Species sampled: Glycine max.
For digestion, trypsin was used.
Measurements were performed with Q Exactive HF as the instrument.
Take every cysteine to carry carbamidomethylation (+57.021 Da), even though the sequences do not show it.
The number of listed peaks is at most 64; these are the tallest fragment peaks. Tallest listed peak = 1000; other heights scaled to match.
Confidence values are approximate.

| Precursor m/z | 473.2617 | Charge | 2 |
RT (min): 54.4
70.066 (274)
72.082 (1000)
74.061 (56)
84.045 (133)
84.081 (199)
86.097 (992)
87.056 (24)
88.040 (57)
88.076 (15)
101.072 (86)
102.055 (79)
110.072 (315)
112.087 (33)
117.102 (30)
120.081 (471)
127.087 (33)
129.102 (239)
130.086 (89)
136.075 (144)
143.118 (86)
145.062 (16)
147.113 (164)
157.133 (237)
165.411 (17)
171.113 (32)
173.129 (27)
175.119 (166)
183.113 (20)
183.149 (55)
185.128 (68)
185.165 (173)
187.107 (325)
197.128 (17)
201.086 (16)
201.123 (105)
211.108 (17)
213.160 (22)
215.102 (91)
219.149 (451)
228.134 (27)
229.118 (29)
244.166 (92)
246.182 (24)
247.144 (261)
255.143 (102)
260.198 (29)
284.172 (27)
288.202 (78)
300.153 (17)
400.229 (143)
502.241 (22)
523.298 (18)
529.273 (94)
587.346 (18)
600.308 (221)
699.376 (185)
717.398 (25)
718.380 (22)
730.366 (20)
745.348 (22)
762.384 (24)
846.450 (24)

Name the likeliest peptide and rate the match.
#1 VFVAEGAPR, probability 99%

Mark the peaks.
175.119 y1, 400.229 y4, 529.273 y5, 600.308 y6, 699.376 y7, 846.450 y8, 247.144 b2, 255.143 y2-NH3, 219.149 a2, 143.118 int. VA-CO, 171.113 int. VA, 201.086 int. AE, 300.153 int. VAE, 70.066 P immonium, 72.082 V immonium, 84.045 E-H2O immonium, 102.055 E immonium, 112.087 R-NH3 immonium, 120.081 F immonium